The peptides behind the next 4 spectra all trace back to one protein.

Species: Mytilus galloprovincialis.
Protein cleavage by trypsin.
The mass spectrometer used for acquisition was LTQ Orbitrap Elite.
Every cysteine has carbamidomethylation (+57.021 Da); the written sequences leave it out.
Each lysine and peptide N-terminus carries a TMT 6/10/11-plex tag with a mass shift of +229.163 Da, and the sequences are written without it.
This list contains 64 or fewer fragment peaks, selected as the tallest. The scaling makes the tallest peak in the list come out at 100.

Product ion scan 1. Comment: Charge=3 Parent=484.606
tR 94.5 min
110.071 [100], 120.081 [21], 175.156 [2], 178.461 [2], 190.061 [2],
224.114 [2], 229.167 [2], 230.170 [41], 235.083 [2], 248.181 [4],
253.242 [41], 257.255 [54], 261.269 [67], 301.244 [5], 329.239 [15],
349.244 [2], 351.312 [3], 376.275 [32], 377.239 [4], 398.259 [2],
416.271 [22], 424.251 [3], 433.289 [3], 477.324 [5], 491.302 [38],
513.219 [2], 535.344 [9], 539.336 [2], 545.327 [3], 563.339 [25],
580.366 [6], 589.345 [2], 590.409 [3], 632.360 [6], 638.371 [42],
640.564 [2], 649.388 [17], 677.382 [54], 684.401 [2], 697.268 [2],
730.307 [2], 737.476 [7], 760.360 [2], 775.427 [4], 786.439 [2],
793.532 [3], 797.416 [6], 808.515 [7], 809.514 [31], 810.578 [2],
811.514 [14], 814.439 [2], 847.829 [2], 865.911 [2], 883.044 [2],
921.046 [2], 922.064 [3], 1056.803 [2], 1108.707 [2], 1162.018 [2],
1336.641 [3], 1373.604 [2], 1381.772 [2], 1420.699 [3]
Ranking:
#1 VSFNHFDK: 0.99
Fragment matches:
110.071 [100] = H immonium, 120.081 [21] = F immonium, 175.156 [2] = none, 178.461 [2] = none, 190.061 [2] = none,
224.114 [2] = none, 229.167 [2] = none, 230.170 [41] = tag ion, 235.083 [2] = none, 248.181 [4] = none,
253.242 [41] = none, 257.255 [54] = none, 261.269 [67] = none, 301.244 [5] = a1, 329.239 [15] = b1,
349.244 [2] = none, 351.312 [3] = none, 376.275 [32] = y1, 377.239 [4] = none, 398.259 [2] = b2-H2O,
416.271 [22] = b2, 424.251 [3] = none, 433.289 [3] = none, 477.324 [5] = none, 491.302 [38] = y2,
513.219 [2] = none, 535.344 [9] = a3, 539.336 [2] = none, 545.327 [3] = b3-H2O, 563.339 [25] = b3,
580.366 [6] = none, 589.345 [2] = none, 590.409 [3] = none, 632.360 [6] = none, 638.371 [42] = y3,
640.564 [2] = none, 649.388 [17] = a4, 677.382 [54] = b4, 684.401 [2] = none, 697.268 [2] = none,
730.307 [2] = none, 737.476 [7] = none, 760.360 [2] = none, 775.427 [4] = y4, 786.439 [2] = none,
793.532 [3] = none, 797.416 [6] = b5-NH3, 808.515 [7] = none, 809.514 [31] = none, 810.578 [2] = none,
811.514 [14] = none, 814.439 [2] = b5, 847.829 [2] = none, 865.911 [2] = none, 883.044 [2] = none,
921.046 [2] = none, 922.064 [3] = none, 1056.803 [2] = none, 1108.707 [2] = none, 1162.018 [2] = none,
1336.641 [3] = none, 1373.604 [2] = none, 1381.772 [2] = none, 1420.699 [3] = none

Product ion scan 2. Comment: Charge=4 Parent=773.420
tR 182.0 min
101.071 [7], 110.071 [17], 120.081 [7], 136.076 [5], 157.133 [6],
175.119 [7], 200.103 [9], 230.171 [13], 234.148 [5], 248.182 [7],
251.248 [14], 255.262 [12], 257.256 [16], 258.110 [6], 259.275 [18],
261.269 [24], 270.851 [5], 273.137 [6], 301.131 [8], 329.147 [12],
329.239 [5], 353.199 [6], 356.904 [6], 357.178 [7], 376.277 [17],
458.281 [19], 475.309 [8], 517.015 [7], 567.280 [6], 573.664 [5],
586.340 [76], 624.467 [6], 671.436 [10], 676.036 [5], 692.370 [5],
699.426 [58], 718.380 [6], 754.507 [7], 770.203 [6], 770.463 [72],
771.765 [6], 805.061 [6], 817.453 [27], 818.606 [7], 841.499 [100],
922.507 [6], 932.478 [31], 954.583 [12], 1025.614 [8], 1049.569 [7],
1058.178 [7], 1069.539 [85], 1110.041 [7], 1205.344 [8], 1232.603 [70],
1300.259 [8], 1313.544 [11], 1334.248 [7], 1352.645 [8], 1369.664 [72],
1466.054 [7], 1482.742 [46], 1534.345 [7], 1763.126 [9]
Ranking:
#1 VEQIAAIAQELNVLHYHDVQTVNTR: 0.99
Fragment matches:
101.071 [7] = Q immonium, 110.071 [17] = H immonium, 120.081 [7] = none, 136.076 [5] = Y immonium, 157.133 [6] = none,
175.119 [7] = y1, 200.103 [9] = AQ internal, 230.171 [13] = tag ion, 234.148 [5] = none, 248.182 [7] = none,
251.248 [14] = none, 255.262 [12] = none, 257.256 [16] = none, 258.110 [6] = EQ internal, 259.275 [18] = none,
261.269 [24] = none, 270.851 [5] = none, 273.137 [6] = HY-CO internal, 301.131 [8] = HY internal, 329.147 [12] = AQE internal,
329.239 [5] = b1, 353.199 [6] = none, 356.904 [6] = none, 357.178 [7] = ELN internal, 376.277 [17] = none,
458.281 [19] = b2, 475.309 [8] = none, 517.015 [7] = none, 567.280 [6] = none, 573.664 [5] = none,
586.340 [76] = b3, 624.467 [6] = none, 671.436 [10] = none, 676.036 [5] = none, 692.370 [5] = none,
699.426 [58] = b4, 718.380 [6] = y6, 754.507 [7] = none, 770.203 [6] = none, 770.463 [72] = b5,
771.765 [6] = none, 805.061 [6] = none, 817.453 [27] = y7, 818.606 [7] = none, 841.499 [100] = b6,
922.507 [6] = none, 932.478 [31] = y8, 954.583 [12] = b7, 1025.614 [8] = b8, 1049.569 [7] = none,
1058.178 [7] = none, 1069.539 [85] = y9, 1110.041 [7] = none, 1205.344 [8] = none, 1232.603 [70] = y10,
1300.259 [8] = none, 1313.544 [11] = none, 1334.248 [7] = none, 1352.645 [8] = y11-NH3, 1369.664 [72] = y11,
1466.054 [7] = none, 1482.742 [46] = y12, 1534.345 [7] = none, 1763.126 [9] = none

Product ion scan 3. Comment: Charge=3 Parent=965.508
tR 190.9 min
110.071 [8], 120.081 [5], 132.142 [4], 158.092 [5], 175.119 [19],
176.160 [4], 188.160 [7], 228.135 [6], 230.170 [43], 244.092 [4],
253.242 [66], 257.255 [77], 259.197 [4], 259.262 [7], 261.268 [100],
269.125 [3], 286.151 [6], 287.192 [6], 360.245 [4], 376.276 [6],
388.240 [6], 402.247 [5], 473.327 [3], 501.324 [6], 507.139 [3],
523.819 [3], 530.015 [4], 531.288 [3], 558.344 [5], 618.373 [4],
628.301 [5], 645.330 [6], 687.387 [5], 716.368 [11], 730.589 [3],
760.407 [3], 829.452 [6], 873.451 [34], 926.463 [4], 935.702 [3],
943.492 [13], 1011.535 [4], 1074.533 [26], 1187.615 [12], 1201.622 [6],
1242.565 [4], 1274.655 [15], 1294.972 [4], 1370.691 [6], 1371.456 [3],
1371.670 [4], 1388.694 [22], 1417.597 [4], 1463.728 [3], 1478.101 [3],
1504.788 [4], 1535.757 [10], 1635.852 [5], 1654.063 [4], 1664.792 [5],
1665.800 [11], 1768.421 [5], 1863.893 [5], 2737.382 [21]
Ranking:
#1 GTLGEADKEFNSIMNLANEVQR: 0.99
Fragment matches:
110.071 [8] = none, 120.081 [5] = F immonium, 132.142 [4] = none, 158.092 [5] = y1-NH3, 175.119 [19] = y1,
176.160 [4] = none, 188.160 [7] = none, 228.135 [6] = none, 230.170 [43] = tag ion, 244.092 [4] = none,
253.242 [66] = none, 257.255 [77] = none, 259.197 [4] = a1, 259.262 [7] = none, 261.268 [100] = none,
269.125 [3] = none, 286.151 [6] = y2-NH3, 287.192 [6] = b1, 360.245 [4] = a2, 376.276 [6] = none,
388.240 [6] = b2, 402.247 [5] = y3, 473.327 [3] = a3, 501.324 [6] = b3, 507.139 [3] = none,
523.819 [3] = none, 530.015 [4] = none, 531.288 [3] = y4, 558.344 [5] = b4, 618.373 [4] = none,
628.301 [5] = y5-NH3, 645.330 [6] = y5, 687.387 [5] = b5, 716.368 [11] = y6, 730.589 [3] = none,
760.407 [3] = none, 829.452 [6] = y7, 873.451 [34] = b7, 926.463 [4] = y8-NH3, 935.702 [3] = none,
943.492 [13] = y8, 1011.535 [4] = y15^2+, 1074.533 [26] = y9, 1187.615 [12] = y10, 1201.622 [6] = none,
1242.565 [4] = none, 1274.655 [15] = y11, 1294.972 [4] = none, 1370.691 [6] = y12-H2O, 1371.456 [3] = none,
1371.670 [4] = y12-NH3, 1388.694 [22] = y12, 1417.597 [4] = none, 1463.728 [3] = none, 1478.101 [3] = none,
1504.788 [4] = none, 1535.757 [10] = y13, 1635.852 [5] = none, 1654.063 [4] = none, 1664.792 [5] = y14,
1665.800 [11] = none, 1768.421 [5] = none, 1863.893 [5] = none, 2737.382 [21] = none

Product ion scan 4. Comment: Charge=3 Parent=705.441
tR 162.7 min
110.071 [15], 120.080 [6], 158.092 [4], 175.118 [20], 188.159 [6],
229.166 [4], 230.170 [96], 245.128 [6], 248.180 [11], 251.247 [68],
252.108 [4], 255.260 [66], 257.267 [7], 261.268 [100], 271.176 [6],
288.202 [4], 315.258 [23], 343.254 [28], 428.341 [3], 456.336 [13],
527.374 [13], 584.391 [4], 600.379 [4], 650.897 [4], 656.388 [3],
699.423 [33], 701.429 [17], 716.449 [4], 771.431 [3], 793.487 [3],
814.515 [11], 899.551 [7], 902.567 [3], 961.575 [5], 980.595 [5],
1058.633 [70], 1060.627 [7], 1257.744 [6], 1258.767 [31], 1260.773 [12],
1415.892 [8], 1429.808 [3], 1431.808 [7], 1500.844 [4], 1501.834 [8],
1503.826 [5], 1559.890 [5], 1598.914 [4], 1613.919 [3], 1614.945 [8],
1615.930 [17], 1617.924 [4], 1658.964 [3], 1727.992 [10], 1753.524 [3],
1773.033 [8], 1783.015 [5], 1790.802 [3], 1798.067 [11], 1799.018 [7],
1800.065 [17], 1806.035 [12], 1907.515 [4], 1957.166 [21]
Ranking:
#1 ILAGDKPFITAQILR: 0.99
Fragment matches:
110.071 [15] = none, 120.080 [6] = F immonium, 158.092 [4] = y1-NH3, 175.118 [20] = y1, 188.159 [6] = none,
229.166 [4] = none, 230.170 [96] = tag ion, 245.128 [6] = none, 248.180 [11] = none, 251.247 [68] = none,
252.108 [4] = none, 255.260 [66] = none, 257.267 [7] = none, 261.268 [100] = none, 271.176 [6] = y2-NH3,
288.202 [4] = y2, 315.258 [23] = a1, 343.254 [28] = b1, 428.341 [3] = a2, 456.336 [13] = b2,
527.374 [13] = b3, 584.391 [4] = b4, 600.379 [4] = y5, 650.897 [4] = b8^2+, 656.388 [3] = none,
699.423 [33] = b5, 701.429 [17] = y6, 716.449 [4] = none, 771.431 [3] = none, 793.487 [3] = b11^2+,
814.515 [11] = y7, 899.551 [7] = none, 902.567 [3] = none, 961.575 [5] = y8, 980.595 [5] = none,
1058.633 [70] = y9, 1060.627 [7] = none, 1257.744 [6] = none, 1258.767 [31] = none, 1260.773 [12] = none,
1415.892 [8] = y10, 1429.808 [3] = none, 1431.808 [7] = none, 1500.844 [4] = none, 1501.834 [8] = none,
1503.826 [5] = none, 1559.890 [5] = none, 1598.914 [4] = none, 1613.919 [3] = none, 1614.945 [8] = none,
1615.930 [17] = none, 1617.924 [4] = none, 1658.964 [3] = y13, 1727.992 [10] = none, 1753.524 [3] = none,
1773.033 [8] = none, 1783.015 [5] = none, 1790.802 [3] = none, 1798.067 [11] = none, 1799.018 [7] = none,
1800.065 [17] = none, 1806.035 [12] = none, 1907.515 [4] = none, 1957.166 [21] = none

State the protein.
Actinin alpha (MGAL_10B074205, A0A8B6H3U1).

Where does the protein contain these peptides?
VEQIAAIAQELNVLHYHDVQTVNTR (261-285), GTLGEADKEFNSIMNLANEVQR (366-387), VSFNHFDK (562-569), ILAGDKPFITAQILR (644-658).

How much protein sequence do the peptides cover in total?
70 of 701 residues (10%).